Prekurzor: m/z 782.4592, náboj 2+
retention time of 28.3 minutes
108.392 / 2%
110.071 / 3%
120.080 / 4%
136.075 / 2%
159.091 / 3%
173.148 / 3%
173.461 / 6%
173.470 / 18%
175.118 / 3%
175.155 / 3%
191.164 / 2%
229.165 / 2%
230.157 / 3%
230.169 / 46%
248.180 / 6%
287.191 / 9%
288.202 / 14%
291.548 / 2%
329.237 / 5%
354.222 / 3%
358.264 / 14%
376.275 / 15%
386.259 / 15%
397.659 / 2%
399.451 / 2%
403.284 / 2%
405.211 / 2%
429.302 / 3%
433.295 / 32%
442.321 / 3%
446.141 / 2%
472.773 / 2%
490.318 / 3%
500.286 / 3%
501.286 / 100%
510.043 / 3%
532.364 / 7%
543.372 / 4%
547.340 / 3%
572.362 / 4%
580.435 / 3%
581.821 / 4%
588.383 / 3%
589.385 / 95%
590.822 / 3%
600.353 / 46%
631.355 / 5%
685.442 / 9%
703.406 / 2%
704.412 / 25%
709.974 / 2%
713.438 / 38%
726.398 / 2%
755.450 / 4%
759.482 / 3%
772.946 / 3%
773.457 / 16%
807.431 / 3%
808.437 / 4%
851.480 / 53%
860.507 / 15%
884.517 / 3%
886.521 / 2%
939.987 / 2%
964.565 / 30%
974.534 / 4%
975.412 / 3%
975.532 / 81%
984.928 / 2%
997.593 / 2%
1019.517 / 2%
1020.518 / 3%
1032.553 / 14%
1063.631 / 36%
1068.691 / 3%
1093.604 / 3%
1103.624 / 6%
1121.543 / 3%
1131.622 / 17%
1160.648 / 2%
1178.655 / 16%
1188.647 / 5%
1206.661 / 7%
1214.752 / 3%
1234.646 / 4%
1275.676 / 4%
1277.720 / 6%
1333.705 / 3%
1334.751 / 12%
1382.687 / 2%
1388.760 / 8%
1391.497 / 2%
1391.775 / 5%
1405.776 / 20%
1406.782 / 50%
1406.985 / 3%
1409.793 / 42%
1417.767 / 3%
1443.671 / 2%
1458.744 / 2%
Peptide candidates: {"(tmt)-GVDVIFDGVGK(tmt)": 0.99}
Precursor error: -2.3 ppm | Share of listed intensity explained: 68% | Bonds covered: 10 of 10 | Protein: Probable quinone oxidoreductase (CTHT_0037650, G0S805) | Residues: 225-235
Fragment matches: 376.275 is y1, 433.295 is y2, 532.364 is y3, 589.385 is y4, 704.412 is y5, 851.480 is y6, 964.565 is y7, 1063.631 is y8, 1178.655 is y9, 1277.720 is y10, 287.191 is b1, 386.259 is b2, 501.286 is b3, 600.353 is b4, 713.438 is b5, 860.507 is b6, 975.532 is b7, 1032.553 is b8, 1131.622 is b9, 1188.647 is b10, 572.362 is y4-17, 1160.648 is y9-18, 358.264 is a2, 685.442 is a5, 1103.624 is a9, 773.457 is precursor-18(2+), 120.080 is F immonium, 230.169 is intact tag

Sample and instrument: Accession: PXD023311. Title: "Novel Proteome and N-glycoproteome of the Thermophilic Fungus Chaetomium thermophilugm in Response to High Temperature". The origin of the sample is Thermochaetoides thermophila. Experimental condition: strain: CGMCC 3.17990; material: mycelium; medium: CCM medium; time: 3 days growth; temperature: 30, 50 and 55 °C mixed in one TMT set; fraction: 5. Digestion enzyme: trypsin. The peptide ions were fragmented by HCD; the mass spectrometer was Q Exactive Plus.